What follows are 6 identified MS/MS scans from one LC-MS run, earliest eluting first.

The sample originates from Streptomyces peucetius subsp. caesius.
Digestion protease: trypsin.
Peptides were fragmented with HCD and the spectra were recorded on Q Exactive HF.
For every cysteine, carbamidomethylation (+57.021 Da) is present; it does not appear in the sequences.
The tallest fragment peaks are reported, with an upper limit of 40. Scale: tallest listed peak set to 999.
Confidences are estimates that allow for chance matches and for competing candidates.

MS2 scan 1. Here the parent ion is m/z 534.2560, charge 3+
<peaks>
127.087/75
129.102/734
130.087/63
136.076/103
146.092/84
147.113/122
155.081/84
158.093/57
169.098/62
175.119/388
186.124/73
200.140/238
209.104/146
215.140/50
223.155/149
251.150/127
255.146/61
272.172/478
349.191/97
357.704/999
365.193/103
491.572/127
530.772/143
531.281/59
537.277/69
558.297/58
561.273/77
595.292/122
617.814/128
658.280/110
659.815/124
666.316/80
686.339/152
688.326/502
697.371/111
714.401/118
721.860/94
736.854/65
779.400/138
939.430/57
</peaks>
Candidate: AGPGEEVTAEEEARR
Estimated probability: 90%
Calculated monoisotopic mass: 1599.7489 Da | Mass error: -1.7 ppm | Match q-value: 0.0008 | Order not shown by the fragments: A1-G2, V7-R14
Annotated peaks: y1-NH3 158.093; y1 175.119; y13+++ 491.572; y9++ 530.772; y10++ 595.292; y11++ 659.815; y12++ 688.326; y13++ 736.854

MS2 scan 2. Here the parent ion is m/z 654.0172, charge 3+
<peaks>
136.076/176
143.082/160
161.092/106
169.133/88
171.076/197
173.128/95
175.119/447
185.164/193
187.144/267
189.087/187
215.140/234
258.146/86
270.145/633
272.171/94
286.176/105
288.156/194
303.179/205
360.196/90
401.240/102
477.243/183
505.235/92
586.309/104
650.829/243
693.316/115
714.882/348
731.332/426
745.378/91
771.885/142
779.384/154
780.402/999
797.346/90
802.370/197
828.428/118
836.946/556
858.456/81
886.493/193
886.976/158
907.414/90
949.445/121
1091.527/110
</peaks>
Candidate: STVIMKENLEELNQRR
Estimated probability: 90%
Calculated monoisotopic mass: 1959.0208 Da | Mass error: +4.6 ppm | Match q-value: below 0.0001 | Order not shown by the fragments: S1-T2, N8-R15
Annotated peaks: a2 161.092; b2-H2O 171.076; y1 175.119; b2 189.087; int KE 258.146; b3-H2O 270.145; b3 288.156; b4 401.240; y9++ 586.309; y10++ 650.829; y11++ 714.882; y12-NH3++ 771.885; y12++ 780.402; y13-NH3++ 828.428; y13++ 836.946

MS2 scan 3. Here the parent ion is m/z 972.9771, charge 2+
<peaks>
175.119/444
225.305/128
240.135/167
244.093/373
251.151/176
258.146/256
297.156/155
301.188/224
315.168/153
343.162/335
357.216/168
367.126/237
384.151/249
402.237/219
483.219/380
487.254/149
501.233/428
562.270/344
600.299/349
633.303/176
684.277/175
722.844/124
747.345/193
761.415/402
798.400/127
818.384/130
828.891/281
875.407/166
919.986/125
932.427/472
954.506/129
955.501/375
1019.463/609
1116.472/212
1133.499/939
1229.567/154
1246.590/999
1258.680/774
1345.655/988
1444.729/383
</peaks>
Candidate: GGEVSAVVLNSGGANACTGPK
Estimated probability: 99%
Calculated monoisotopic mass: 1943.9371 Da | Mass error: +1.3 ppm | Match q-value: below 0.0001 | Order not shown by the fragments: G1-E3, S5-A6, G19-K21
Annotated peaks: int VSA-H2O 240.135; b3 244.093; int VSA 258.146; y3 301.188; a4 315.168; b4 343.162; int VSAV 357.216; y4 402.237; b6-H2O 483.219; b6 501.233; y5 562.270; b7 600.299; y6 633.303; y7 747.345; y8 818.384; y9 875.407; y10 932.427; y11 1019.463; y12-NH3 1116.472; y12 1133.499; y13-NH3 1229.567; y13 1246.590; y14 1345.655; y15 1444.729

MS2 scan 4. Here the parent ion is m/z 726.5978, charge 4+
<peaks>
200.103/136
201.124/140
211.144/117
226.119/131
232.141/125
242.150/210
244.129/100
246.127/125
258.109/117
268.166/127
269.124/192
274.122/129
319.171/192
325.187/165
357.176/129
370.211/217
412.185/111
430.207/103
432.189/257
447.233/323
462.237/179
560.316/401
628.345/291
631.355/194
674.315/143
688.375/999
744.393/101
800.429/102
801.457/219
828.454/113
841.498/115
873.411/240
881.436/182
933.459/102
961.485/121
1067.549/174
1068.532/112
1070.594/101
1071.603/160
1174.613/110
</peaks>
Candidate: KDFAPDAQLQQYGTYSECLGALQSGR
Estimated probability: 90%
Calculated monoisotopic mass: 2902.3556 Da | Mass error: +2.2 ppm | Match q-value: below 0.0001 | Order not shown by the fragments: K1-D2, F3-A4, P5-D6, A7-Q8, L9-E17, G25-R26
Annotated peaks: int AQ 200.103; b2-H2O 226.119; y2 232.141; int QL 242.150; b2 244.129; int CL-CO 246.127; int CL 274.122; y3 319.171; int QLQ 370.211; int PDAQ 412.185; y4-NH3 430.207; y4 447.233; b4 462.237; y5 560.316; y6 631.355; b6 674.315; y7 688.375; y8 801.457; b8 873.411; y9 961.485

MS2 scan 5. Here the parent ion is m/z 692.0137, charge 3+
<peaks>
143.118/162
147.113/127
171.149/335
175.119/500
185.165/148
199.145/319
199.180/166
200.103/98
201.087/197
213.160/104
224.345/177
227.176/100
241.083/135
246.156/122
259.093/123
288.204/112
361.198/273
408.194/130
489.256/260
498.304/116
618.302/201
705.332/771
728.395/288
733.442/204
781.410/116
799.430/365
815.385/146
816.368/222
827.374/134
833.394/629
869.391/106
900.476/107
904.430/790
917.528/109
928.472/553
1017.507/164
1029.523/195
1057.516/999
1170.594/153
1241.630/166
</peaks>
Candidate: ERLVTEAEELAQSEQWR
Estimated probability: 99%
Calculated monoisotopic mass: 2073.0127 Da | Mass error: +3.2 ppm | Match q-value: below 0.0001 | Order not shown by the fragments: E1-V4, T5-E6
Annotated peaks: y1 175.119; int LV-CO 185.165; int AQ 200.103; int EA 201.087; int LV 213.160; int EE-H2O 241.083; int EE 259.093; y2 361.198; y6-H2O++ 408.194; y3 489.256; b4 498.304; y4 618.302; y5 705.332; b6 728.395; b7 799.430; y6-H2O 815.385; y6-NH3 816.368; y6 833.394; a8 900.476; y7 904.430; b8 928.472; y8 1017.507; a9 1029.523; b9 1057.516; b10 1170.594; b11 1241.630

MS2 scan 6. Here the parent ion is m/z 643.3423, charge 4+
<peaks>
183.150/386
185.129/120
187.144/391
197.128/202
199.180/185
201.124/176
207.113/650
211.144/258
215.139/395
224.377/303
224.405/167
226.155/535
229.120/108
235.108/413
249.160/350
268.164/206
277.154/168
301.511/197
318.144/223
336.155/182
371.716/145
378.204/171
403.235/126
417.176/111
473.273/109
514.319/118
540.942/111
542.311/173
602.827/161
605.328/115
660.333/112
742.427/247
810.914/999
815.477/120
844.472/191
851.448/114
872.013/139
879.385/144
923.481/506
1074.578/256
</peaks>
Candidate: YATLYLPKPGFDAYLDSLPGGRR
Estimated probability: 90%
Calculated monoisotopic mass: 2569.3329 Da | Mass error: +2.8 ppm | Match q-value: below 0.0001 | Order not shown by the fragments: Y1-A2, L4-L6, P7-K8, P9-F11, A13-D16, S17-L18, P19-R23
Annotated peaks: int LP-CO 183.150; int TL-CO 187.144; int TL-H2O 197.128; int SL 201.124; a2 207.113; int LP 211.144; int TL 215.139; int PK 226.155; int LD 229.120; b2 235.108; int LY-CO 249.160; int LPG 268.164; int LY 277.154; b3-H2O 318.144; b3 336.155; y7++ 371.716; int TLY 378.204; int PGFD 417.176; y15+++ 540.942; y5 542.311; y11++ 602.827; y12++ 660.333; y7 742.427; y15++ 810.914; y17++ 923.481